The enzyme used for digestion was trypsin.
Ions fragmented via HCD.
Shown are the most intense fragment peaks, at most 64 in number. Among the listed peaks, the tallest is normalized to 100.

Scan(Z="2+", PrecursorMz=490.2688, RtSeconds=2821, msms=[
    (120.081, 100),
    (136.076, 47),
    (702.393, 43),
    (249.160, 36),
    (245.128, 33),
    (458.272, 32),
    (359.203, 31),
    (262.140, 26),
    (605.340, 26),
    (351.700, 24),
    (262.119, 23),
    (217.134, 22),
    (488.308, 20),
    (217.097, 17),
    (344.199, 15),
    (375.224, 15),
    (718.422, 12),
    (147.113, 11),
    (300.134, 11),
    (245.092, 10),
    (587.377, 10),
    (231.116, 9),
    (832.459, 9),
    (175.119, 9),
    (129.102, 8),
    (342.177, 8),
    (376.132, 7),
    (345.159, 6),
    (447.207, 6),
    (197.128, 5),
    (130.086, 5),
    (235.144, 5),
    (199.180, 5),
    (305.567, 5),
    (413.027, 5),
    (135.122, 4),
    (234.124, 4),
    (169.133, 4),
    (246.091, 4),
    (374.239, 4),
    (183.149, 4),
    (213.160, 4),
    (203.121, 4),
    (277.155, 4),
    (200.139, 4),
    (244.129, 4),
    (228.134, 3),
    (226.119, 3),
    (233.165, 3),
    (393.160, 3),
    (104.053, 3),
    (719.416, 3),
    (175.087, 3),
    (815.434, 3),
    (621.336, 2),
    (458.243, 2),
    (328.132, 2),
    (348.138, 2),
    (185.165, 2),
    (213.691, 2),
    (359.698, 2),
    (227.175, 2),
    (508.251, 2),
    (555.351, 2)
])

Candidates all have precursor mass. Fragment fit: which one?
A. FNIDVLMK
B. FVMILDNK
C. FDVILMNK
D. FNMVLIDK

D, sequence FNMVLIDK. Matched b and y ions by option: 6 for A, 2 for B, 2 for C and 9 for D.

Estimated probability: 99%
Assigned peaks:
mz,ion
104.053,imm. M
120.081,imm. F
129.102,y1-H2O
130.086,y1-NH3
147.113,y1
234.124,a2
244.129,y2-H2O
245.092,b2-NH3
262.119,b2
262.140,y2
344.199,int MVL
345.159,int NMV
375.224,y3
376.132,b3-NH3
393.160,b3
458.243,int NMVL
488.308,y4
587.377,y5
718.422,y6
815.434,y7-NH3
832.459,y7